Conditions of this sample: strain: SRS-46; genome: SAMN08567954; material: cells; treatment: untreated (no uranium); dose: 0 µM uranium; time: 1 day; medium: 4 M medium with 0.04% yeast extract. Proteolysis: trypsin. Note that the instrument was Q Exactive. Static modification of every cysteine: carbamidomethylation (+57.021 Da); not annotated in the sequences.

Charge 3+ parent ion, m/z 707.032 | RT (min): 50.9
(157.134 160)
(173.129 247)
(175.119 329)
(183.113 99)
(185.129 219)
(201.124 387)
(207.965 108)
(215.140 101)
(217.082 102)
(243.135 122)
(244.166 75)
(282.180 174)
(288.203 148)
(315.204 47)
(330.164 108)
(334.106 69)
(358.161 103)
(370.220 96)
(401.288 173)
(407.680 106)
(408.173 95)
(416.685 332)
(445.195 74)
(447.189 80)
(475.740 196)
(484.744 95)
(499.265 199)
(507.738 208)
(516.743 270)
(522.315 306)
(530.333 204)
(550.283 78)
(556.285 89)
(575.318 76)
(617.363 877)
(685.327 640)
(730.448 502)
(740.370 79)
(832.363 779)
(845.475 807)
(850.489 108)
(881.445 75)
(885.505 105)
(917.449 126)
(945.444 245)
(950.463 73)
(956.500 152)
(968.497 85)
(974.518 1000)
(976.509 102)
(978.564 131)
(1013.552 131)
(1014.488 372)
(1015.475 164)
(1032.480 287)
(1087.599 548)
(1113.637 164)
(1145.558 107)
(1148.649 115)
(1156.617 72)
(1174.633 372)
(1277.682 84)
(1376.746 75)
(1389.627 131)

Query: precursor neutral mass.
Neutral mass: 2118.074 Da; formula: (m/z − 1.00728) × 3.

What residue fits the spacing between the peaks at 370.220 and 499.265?
Delta = 129.045; match: glutamate (E) (residue mass 129.043).

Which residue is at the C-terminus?
Arginine (R).

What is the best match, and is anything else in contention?
  RVNEGEM(+15.99)LSLEDISEILR, 0.99

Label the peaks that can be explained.
974.518 (y8), 617.363 (y5), 845.475 (y7), 832.363 (b7), 685.327 (b6), 1087.599 (y9), 730.448 (y6), 201.124 (int(LS)), 1174.633 (y10), 416.685 (b7^2), 175.119 (y1), 1032.480 (b9), 516.743 (b9^2), 173.129 (int(LS-CO)), 945.444 (b8), 507.738 (b9-H2O^2), 530.333 (y4), 499.265 (b4), 401.288 (y3), 956.500 (y8-H2O), 288.203 (y2), 1389.627 (b12), 917.449 (a8), 243.135 (int(LE)), 1145.558 (b10), 407.680 (b7-H2O^2), 358.161 (int(LED)), 217.082 (int(SE)), 215.140 (int(LE-CO)), 183.113 (int(LS-H2O)), 370.220 (b3), 408.173 (b7-NH3^2), 556.285 (b5), 447.189 (int(GEM(+15.99)L)), 881.445 (b8-CH4SO), 445.195 (int(SLED)), 1156.617 (y10-H2O), 334.106 (int(GEM(+15.99)))

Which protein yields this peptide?
Septum site-determining protein MinD (minD, A0A106K0F6, Burkholderia ubonensis), residues 187 to 204; it is shared, with other genes numbering 1.

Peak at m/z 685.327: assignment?
m/z 685.327 represents b6, namely the first 6 residues (RVNEGE), charge 1+.

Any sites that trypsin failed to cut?
Total missed: 1 (after R1).

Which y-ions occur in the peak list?
y1, y2, y3, y4, y5, y6, y7, y8, y9 and y10.